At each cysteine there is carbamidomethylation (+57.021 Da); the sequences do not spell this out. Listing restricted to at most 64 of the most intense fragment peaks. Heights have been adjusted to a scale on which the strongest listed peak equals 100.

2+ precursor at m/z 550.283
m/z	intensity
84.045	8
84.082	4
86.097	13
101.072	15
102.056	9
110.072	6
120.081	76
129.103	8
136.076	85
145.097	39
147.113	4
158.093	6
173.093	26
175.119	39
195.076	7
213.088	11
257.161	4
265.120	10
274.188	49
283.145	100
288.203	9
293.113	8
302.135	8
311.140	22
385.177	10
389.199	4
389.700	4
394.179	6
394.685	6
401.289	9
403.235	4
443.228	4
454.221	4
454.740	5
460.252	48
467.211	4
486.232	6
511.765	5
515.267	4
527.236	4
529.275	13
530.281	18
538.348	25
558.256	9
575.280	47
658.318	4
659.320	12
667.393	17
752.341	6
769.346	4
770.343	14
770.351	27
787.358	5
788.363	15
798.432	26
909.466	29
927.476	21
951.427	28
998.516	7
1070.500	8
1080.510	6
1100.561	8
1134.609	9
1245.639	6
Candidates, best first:
1. TAQ(deam)MEHILR 99%
Mods: deamidation on Q3; Cleavages seen: 8 of 8; Protein: Biotin carboxylase (SMACR_09567, A0A8S8ZG96); Organism: Sordaria macrospora; Measured neutral mass: 1098.551 Da; Residues whose order the peaks leave open: none
Labelled peaks: 175.119 y1; 288.203 y2; 401.289 y3; 538.348 y4; 667.393 y5; 798.432 y6; 927.476 y7; 998.516 y8; 173.093 b2; 302.135 b3; 158.093 y1-NH3; 909.466 y7-H2O; 454.221 b8-H2O^2+; 145.097 a2; 84.045 imm. E-H2O; 86.097 imm. L/I; 102.056 imm. E; 110.072 imm. H

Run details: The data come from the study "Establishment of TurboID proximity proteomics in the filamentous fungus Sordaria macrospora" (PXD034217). Organism(s): Sordaria macrospora. Sample conditions: material: mycelium; medium: Sordaria Westergaard's medium with 50 nM biotin and 40 mg/L arginine; time: 4 days growth; treatment: biotin boost 10 µM, 30 min; extract: biotin affinity purification (Strep-Tactin). Enzyme used for proteolysis: trypsin. The instrument used was Q Exactive HF. Peaks come from MaxQuant's processed lists, in which most multiply charged fragments are given as 1+.